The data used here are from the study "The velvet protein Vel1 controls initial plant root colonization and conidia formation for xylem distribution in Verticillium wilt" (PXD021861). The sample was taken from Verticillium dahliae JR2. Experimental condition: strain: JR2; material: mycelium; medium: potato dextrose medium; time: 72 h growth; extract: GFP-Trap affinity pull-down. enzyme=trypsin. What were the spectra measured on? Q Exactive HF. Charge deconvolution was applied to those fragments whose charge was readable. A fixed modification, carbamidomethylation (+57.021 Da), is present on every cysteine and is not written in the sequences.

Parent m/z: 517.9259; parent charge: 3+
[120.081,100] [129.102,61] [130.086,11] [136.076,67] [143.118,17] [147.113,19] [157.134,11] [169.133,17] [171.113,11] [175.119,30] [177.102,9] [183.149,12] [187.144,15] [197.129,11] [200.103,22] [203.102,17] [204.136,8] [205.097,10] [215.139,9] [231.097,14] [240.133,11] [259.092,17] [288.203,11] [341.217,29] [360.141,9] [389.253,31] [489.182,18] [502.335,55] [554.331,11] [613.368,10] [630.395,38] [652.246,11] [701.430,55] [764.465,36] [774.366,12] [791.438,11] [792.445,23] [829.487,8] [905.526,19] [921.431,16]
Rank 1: TEEEYAQAQLTLR - very strong, 99%
PTMs: none | Calculated mass: 1550.7577 Da | Precursor mass error: -1.1 ppm | Bonds covered: 11 of 12 | Protein: K Homology domain-containing protein (BJF96_g4430, A0A2J8E6H0) | Organism: Verticillium dahliae
Fragment matches: 136.076 is imm(Y) | 175.119 is y1+ | 187.144 is internal LT-CO | 197.129 is internal LT-H2O | 200.103 is internal AQ | 203.102 is a2+ | 215.139 is internal LT | 231.097 is b2+ | 259.092 is internal EE | 288.203 is y2+ | 360.141 is b3+ | 389.253 is y3+ | 489.182 is b4+ | 502.335 is y4+ | 613.368 is y5-NH3+ | 630.395 is y5+ | 652.246 is b5+ | 701.430 is y6+ | 829.487 is y7+